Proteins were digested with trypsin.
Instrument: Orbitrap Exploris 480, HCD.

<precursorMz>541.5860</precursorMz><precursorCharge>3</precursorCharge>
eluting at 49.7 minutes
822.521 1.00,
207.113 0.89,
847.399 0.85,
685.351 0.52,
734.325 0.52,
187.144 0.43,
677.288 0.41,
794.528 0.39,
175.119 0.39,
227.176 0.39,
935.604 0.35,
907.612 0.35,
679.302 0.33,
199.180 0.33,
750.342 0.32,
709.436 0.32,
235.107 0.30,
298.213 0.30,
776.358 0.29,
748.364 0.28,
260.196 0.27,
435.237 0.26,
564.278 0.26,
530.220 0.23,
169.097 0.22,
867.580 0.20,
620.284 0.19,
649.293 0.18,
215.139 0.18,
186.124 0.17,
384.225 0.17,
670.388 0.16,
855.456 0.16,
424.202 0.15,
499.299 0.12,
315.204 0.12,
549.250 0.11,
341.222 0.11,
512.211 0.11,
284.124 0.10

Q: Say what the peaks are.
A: 175.119: y1 +R; 435.237: y3 +PY; 564.278: y4 +E; 679.302: y5 +D; 750.342: y6 +A; 847.399: y7 +P; 424.202: y7++; 530.220: b4; 677.288: b5 +F; 776.358: b6 +V; 512.211: b4-H2O; 649.293: a5; 748.364: a6; 284.124: int. PAD

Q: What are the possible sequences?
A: EERDFVPADEPYR
Confidence: high

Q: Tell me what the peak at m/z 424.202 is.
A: The signal at m/z 424.202 corresponds to y7++, namely the last 7 residues (PADEPYR), charge 2+.

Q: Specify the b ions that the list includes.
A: b4, b5 and b6.

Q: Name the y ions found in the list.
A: y1, y3, y4, y5, y6 and y7.